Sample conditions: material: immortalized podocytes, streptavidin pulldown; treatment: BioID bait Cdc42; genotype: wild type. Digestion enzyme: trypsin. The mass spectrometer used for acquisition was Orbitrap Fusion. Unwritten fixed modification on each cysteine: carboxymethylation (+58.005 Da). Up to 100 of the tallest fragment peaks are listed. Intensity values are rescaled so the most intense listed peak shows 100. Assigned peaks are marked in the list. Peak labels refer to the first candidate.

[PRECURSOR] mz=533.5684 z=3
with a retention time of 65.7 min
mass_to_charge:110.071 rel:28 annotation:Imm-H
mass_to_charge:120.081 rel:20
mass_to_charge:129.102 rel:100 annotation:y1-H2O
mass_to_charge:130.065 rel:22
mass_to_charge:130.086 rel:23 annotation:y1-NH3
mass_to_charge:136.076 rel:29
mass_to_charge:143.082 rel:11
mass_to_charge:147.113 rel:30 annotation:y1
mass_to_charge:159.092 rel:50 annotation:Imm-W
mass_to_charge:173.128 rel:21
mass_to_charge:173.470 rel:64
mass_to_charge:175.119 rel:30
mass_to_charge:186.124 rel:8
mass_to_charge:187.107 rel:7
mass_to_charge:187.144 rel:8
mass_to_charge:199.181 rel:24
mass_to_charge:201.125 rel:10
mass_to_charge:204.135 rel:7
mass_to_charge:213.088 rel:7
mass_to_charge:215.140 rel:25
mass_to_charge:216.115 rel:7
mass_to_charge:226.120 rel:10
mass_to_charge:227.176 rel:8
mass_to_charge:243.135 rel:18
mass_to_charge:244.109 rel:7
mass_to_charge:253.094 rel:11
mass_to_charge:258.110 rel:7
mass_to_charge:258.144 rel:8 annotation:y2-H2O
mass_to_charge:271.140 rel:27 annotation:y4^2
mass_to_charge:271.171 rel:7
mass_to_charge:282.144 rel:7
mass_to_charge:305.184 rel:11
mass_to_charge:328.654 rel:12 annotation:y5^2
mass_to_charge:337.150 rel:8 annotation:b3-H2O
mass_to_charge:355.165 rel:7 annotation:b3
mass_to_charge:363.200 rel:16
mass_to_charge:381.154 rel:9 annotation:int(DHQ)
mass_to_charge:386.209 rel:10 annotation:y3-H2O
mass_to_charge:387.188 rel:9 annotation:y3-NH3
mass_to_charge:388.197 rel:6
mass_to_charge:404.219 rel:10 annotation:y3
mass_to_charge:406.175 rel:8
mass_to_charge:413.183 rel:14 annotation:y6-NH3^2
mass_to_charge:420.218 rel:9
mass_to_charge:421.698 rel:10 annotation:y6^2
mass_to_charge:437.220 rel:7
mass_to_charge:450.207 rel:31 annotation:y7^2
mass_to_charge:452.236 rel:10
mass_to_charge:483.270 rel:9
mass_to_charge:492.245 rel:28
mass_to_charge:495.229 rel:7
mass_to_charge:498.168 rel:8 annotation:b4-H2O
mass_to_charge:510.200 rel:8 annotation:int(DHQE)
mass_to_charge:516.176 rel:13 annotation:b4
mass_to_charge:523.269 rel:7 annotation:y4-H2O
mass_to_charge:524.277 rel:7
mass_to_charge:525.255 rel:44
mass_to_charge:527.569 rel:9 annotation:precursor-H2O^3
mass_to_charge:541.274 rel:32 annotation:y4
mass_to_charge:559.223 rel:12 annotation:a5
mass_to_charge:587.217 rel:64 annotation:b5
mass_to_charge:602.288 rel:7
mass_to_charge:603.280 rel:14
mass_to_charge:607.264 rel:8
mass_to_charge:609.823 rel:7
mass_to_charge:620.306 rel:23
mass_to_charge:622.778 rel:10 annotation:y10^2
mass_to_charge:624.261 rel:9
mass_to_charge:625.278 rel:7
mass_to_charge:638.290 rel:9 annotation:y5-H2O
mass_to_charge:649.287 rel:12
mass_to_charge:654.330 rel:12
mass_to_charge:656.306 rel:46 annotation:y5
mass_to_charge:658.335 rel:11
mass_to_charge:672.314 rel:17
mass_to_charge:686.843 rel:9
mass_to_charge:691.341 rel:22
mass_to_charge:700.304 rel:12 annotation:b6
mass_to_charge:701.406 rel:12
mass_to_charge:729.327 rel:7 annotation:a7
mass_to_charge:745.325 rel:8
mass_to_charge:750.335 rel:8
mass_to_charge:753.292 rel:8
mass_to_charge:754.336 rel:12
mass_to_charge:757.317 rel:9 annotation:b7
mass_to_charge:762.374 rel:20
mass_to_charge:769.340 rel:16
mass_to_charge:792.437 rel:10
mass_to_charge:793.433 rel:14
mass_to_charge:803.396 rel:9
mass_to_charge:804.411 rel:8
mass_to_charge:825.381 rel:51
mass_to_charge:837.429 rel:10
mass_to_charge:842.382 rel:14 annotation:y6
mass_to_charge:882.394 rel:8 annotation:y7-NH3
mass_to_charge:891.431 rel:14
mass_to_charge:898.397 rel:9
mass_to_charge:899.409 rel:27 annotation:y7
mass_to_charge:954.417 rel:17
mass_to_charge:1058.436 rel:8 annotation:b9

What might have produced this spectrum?
[-17.0265]-QDKCALGWDHQEK
ID confidence: very high
Not ruled out: nothing close

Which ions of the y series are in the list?
y1, y3, y4, y5, y6, y7 and y10.

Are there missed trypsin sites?
The peptide has 1, after K3.

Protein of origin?
Src substrate cortactin (CTTN, Q14247), residues 243 to 255.